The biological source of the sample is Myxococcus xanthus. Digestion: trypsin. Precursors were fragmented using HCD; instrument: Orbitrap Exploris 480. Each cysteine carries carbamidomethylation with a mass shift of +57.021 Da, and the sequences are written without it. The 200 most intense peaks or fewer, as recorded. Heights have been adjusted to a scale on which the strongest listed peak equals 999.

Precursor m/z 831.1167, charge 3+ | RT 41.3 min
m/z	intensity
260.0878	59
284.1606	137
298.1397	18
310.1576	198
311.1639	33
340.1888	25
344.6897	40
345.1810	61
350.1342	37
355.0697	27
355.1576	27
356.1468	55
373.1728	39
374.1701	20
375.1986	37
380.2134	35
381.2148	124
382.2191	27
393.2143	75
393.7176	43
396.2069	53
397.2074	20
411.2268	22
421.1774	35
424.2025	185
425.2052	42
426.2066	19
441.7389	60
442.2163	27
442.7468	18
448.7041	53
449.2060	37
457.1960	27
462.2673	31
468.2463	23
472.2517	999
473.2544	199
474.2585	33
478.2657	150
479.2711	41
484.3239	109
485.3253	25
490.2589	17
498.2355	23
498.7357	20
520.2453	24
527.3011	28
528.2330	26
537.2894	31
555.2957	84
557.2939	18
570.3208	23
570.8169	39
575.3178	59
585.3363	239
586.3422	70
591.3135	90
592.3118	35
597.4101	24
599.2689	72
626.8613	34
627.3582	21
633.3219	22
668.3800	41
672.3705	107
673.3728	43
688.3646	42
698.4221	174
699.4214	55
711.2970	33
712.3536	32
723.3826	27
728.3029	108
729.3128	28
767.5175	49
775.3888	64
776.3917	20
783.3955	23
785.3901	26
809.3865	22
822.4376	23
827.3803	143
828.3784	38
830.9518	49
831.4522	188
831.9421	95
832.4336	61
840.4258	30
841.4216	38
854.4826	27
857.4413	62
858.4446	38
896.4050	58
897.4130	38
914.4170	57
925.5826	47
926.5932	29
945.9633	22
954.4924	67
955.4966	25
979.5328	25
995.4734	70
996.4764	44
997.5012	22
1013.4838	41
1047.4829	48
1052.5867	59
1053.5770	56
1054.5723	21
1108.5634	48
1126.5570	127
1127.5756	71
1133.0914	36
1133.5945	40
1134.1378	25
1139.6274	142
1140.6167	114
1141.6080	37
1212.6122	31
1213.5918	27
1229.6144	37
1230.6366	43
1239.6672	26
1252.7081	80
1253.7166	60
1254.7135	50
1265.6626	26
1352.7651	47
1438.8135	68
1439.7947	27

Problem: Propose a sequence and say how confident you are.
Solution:
* IIPEETAAEVSVISK(bio)LLPAER (confidence 0.90)

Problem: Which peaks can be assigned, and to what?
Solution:
y5-H2O++	284.1606
PAE internal	298.1397
IPE internal	340.1888
PEE internal	356.1468
ETAA internal	373.1728
y3+	375.1986
LPAE internal	411.2268
PEET internal	457.1960
y4+	472.2517
y4+ iso1	473.2544
y4+ iso2	474.2585
PEETA internal	528.2330
ISK(bio)-H2O internal	537.2894
ISK(bio) internal	555.2957
y8++	570.3208
y5+	585.3363
y5+ iso1	586.3422
PEETAA internal	599.2689
y9++	626.8613
y9++ iso1	627.3582
ISK(bio)L internal	668.3800
y6+	698.4221
y6+ iso1	699.4214
y18+++	723.3826
b9+	954.4924
b9+ iso1	955.4966
y7+	1052.5867
y19++	1133.0914
y19++ iso1	1133.5945
y8+	1139.6274
b12+	1239.6672
y9+	1252.7081
y9+ iso1	1253.7166
y9+ iso2	1254.7135
y11+	1438.8135